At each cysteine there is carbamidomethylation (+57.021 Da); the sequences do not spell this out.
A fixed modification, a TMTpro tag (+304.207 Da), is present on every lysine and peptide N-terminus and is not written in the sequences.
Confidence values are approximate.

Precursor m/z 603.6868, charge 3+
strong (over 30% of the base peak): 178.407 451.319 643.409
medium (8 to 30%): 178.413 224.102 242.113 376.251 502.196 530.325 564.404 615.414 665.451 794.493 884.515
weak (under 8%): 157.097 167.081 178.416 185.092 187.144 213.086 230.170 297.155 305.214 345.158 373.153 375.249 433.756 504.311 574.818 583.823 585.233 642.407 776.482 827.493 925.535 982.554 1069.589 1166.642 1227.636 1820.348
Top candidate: APGIPSGMETLK
Confidence in the match: 99%
Monoisotopic mass: 1808.0363 Da; Bonds covered: 10 of 11; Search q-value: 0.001; Measured neutral mass: 1808.039 Da; Residues whose order the peaks leave open: P2-G3
Ions assigned:
157.10	PS-CO internal
167.08	PS-H2O internal
185.09	PS internal
224.10	PSG-H2O internal
242.11	PSG internal
305.21	cleaved tag
373.15	PSGM internal
376.25	b1
451.32	y1
502.20	PSGME internal
530.33	b3
564.40	y2
574.82	y8-H2O++
583.82	y8++
615.41	a4
643.41	b4
665.45	y3
776.48	y4-H2O
794.49	y4
827.49	b6
884.52	b7
925.54	y5
982.55	y6
1069.59	y7
1166.64	y8
1227.64	b10-H2O

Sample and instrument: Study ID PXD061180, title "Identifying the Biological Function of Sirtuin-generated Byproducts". The sample originates from Homo sapiens. Recorded for this sample: strain: HCT116; material: cell lysate; extract: soluble fraction after 48-58 °C heat gradient; multiplexed treatments: water control, O-acetyl-ADP-ribose, ADP-ribose, nicotinamide, NAD, AMP (1 mM each). Protein cleavage by trypsin. Instrument: Orbitrap Fusion Lumos, HCD.